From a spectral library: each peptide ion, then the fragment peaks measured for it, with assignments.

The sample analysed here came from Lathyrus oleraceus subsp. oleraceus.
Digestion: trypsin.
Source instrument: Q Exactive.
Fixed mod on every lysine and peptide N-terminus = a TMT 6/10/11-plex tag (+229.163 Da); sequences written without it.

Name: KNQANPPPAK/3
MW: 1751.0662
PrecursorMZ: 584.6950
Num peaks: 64
167.118 4 PP-28 internal
173.149 2
176.160 3
186.153 2
195.113 6 PP internal
230.170 46 whole tag
247.196 2
253.250 72
255.254 79
257.260 68
259.267 59
266.149 3 PPA internal
280.221 3
294.218 3 b1^2+
313.244 2
337.241 3
343.253 3
351.238 8 b2^2+
359.751 6
365.240 3
370.239 3
376.275 25 y1
393.233 6
414.769 4
428.275 3
447.312 15 y2
473.197 2
490.320 6
490.525 2
499.296 8 b5-17^2+
507.310 4
535.636 3
541.306 5
544.366 81 y3
562.373 3
579.022 3 prec-17^3+
587.427 6 b1
627.376 3
640.413 3
641.419 100 y4
643.411 3
644.404 3
701.468 4 b2
720.457 3
738.471 24 y5
798.984 3
801.537 58 a3
829.533 58 b3
846.578 3
857.483 4
859.489 3
872.571 39 a4
900.566 36 b4
929.829 4
950.480 3
957.535 3
969.587 23
986.614 27 a5
1012.565 3
1014.614 94 b5
1111.666 10 b6
1199.855 3
1343.258 4
1514.780 4
Confidence: 0.99